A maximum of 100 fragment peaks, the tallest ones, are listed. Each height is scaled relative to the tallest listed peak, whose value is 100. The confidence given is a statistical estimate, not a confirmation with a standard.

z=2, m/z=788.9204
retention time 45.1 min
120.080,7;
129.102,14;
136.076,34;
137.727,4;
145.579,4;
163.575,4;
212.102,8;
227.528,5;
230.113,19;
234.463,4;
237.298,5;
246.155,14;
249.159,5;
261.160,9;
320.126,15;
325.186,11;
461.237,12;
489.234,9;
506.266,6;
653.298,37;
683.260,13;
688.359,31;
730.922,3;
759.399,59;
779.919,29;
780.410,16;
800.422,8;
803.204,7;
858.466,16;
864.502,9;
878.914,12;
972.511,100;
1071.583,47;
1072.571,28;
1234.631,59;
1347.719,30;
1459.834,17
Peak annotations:
- 688.36: y6
- 759.40: y7
- 858.47: y8
- 972.51: y9
- 1071.58: y10
- 1234.63: y11
- 1347.72: y12
- 230.11: b2
- 506.27: b4
- 212.10: b2-H2O
- 325.19: b3-H2O
- 489.23: b4-NH3
- 800.42: b7-H2O
- 779.92: precursor-H2O++
- 780.41: precursor-NH3++
- 136.08: Imm-Y
Interpretation: QTLYVNVAPRDTTV
How sure: firm, 99%
Mods: none | Matched intensity: 68% | Bond coverage: 7 of 13 | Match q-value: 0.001 | From protein: Vascular cell adhesion protein 1 (VCAM1, P19320) | Observed mass: 1575.826 Da | Order taken from the database: Q1-T2, P9-V14

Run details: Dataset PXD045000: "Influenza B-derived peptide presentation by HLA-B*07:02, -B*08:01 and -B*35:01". Taxonomy: Homo sapiens. Conditions of this sample: strain: C1R.B*07:02; material: B-lymphoblastoid cells; genotype: transfected with HLA-B*07:02; treatment: uninfected; extract: HLA class I peptides immunopurified with W6/32 antibody; fraction: pool 6. Data were acquired on peptides that had not been treated with a protease. Spectra were acquired on Q Exactive.